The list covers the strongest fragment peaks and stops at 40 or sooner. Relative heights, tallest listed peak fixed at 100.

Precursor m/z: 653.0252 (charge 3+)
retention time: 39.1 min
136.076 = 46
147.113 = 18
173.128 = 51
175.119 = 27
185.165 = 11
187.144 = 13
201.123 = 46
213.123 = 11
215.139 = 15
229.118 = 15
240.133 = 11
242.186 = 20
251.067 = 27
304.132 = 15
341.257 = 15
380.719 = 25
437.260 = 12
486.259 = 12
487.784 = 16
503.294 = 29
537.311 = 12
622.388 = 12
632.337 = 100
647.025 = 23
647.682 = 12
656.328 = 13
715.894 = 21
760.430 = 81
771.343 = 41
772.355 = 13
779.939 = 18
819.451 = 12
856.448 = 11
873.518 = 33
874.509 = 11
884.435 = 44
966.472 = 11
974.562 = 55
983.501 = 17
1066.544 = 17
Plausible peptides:
  [-17.0265]-QSSLKEDIVTLKEQLSR (prob. 99%)
Modifications: cyclisation to pyroglutamate on the N-terminus; Elemental formula: C84H145N23O30; Calculated mass: 1956.0528 Da; Precursor mass error: +0.5 ppm; Share of listed intensity explained: 75%; Backbone bonds with an ion: 11 of 16; Measured neutral mass: 1956.054 Da; Order not shown by the fragments: Q1-L4, Q14-S16
Peak annotations: y5+ = 632.337, y6+ = 760.430, y8+ = 974.562, internal SL-CO = 173.128, internal SL = 201.123, b8+ = 884.435, b7+ = 771.343, y7+ = 873.518, y4+ = 503.294, y1+ = 175.119, y6++ = 380.719, precursor-H2O+++ = 647.025, y12++ = 715.894, internal LK = 242.186, y13++ = 779.939, b9+ = 983.501, b10-H2O+ = 1066.544, y8++ = 487.784, internal TL = 215.139, internal DI = 229.118, internal TL-CO = 187.144, b6+ = 656.328, y7++ = 437.260, b9-NH3+ = 966.472

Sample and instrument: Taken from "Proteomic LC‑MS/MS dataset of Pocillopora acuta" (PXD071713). Sample origin: Pocillopora acuta. Conditions of this sample: material: whole larvae (pool of 10); time: planula larva. The sample was digested using trypsin. MS2 spectra: HCD, acquired on Q Exactive HF.